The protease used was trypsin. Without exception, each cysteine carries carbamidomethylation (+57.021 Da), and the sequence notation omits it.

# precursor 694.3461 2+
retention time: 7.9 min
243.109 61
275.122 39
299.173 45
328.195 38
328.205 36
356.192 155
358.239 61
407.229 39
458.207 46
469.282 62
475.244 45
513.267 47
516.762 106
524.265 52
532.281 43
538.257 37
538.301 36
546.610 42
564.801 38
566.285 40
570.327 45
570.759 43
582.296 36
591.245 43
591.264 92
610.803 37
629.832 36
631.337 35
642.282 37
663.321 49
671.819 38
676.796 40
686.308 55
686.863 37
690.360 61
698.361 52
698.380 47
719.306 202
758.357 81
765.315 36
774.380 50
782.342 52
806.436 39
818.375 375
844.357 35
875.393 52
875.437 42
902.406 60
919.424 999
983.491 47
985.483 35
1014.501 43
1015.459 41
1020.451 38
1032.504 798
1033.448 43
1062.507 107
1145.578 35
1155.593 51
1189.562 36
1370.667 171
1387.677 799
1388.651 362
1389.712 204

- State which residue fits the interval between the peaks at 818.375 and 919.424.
  The gap amounts to 101.049; the matching residue is threonine (T) at residue mass 101.048.

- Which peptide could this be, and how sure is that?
  GGQIITVEDHYR
Confidence: 99%

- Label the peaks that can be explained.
  y3 475.244, y5 719.306, y6 818.375, y7 919.424, y8 1032.504, y8++ 516.762, y9 1145.578, b3 243.109, b4 356.192, b5 469.282, b6 570.327, y3-NH3 458.207, y7-NH3 902.406, y8-H2O 1014.501, a4 328.195, GQI internal 299.173

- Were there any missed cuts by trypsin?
  Zero missed sites.

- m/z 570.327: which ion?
  Peak at m/z 570.327, assigned b6: the first 6 residues (GGQIIT), charge 1+.